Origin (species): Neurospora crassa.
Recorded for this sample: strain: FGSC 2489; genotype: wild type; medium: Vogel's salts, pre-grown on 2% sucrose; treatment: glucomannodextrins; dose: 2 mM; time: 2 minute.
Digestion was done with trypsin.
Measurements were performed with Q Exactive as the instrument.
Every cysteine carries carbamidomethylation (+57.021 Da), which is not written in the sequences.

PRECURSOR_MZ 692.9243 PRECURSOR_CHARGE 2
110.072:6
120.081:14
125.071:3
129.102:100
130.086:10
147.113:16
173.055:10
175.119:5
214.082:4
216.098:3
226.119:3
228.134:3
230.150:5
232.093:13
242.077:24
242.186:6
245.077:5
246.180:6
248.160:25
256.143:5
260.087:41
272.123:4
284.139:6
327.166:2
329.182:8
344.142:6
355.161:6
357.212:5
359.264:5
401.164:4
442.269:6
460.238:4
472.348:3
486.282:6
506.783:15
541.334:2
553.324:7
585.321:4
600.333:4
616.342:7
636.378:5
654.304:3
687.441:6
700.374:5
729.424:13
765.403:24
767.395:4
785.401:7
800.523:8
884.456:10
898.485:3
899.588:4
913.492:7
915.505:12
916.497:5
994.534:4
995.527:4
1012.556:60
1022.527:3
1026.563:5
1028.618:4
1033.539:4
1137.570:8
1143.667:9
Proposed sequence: IKDEVITNILVK [99%]
Elemental formula: C63H113N15O19
Theoretical neutral mass: 1383.8337 Da
Precursor neutral mass: 1383.834 Da
Fragment matches: {"147.113": "y1", "246.180": "y2", "359.264": "y3", "472.348": "y4", "687.441": "y6", "800.523": "y7", "899.588": "y8", "1028.618": "y9", "1143.667": "y10", "636.378": "y11(2+)", "242.186": "b2", "357.212": "b3", "585.321": "b5", "913.492": "b8", "129.102": "y1-18", "130.086": "y1-17"}